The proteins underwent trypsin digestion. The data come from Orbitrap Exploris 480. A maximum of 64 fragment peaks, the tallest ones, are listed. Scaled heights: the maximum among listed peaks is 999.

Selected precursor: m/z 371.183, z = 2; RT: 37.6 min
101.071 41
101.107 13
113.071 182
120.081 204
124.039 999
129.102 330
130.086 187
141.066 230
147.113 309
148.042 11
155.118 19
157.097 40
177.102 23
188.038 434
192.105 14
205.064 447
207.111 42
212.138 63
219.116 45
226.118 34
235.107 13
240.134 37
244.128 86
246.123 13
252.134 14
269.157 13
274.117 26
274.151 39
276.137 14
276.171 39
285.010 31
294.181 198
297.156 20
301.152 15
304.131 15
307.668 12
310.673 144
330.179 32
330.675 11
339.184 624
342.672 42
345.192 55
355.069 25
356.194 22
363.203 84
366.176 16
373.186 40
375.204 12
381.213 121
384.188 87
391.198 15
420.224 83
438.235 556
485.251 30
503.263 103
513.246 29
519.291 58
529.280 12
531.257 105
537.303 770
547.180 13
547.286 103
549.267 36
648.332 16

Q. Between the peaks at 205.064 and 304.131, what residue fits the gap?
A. That is a gap of 99.067, so it matches valine (V) (residue mass 99.068).

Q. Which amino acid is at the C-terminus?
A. K, that is, lysine.

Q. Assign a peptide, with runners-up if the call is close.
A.
  GM[Oxidation]VGSFK (99%)

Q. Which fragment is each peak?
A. imm K (101.107) | imm F (120.081) | y(1)-H2O (129.102) | y(1)-NH3 (130.086) | b(2)-CH4SO (141.066) | y(1) (147.113) | int VG (157.097) | b(2) (205.064) | int SF-CO (207.111) | int VGS-H2O (226.118) | int SF (235.107) | b(3)-CH4SO (240.134) | int VGS (244.128) | y(5)^2+ (269.157) | a(3) (276.137) | y(2)-H2O (276.171) | y(2) (294.181) | b(4)-CH4SO (297.156) | b(3) (304.131) | y(6)-CH4SO^2+ (310.673) | precursor-CH4SO^2+ (339.184) | y(6)^2+ (342.672) | y(3)-H2O (363.203) | y(3) (381.213) | b(5)-CH4SO (384.188) | int VGSF (391.198) | y(4)-H2O (420.224) | y(4) (438.235) | y(5)-H2O (519.291) | b(6)-CH4SO (531.257) | y(5) (537.303)

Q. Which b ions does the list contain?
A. b2 and b3.

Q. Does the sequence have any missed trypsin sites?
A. It has none.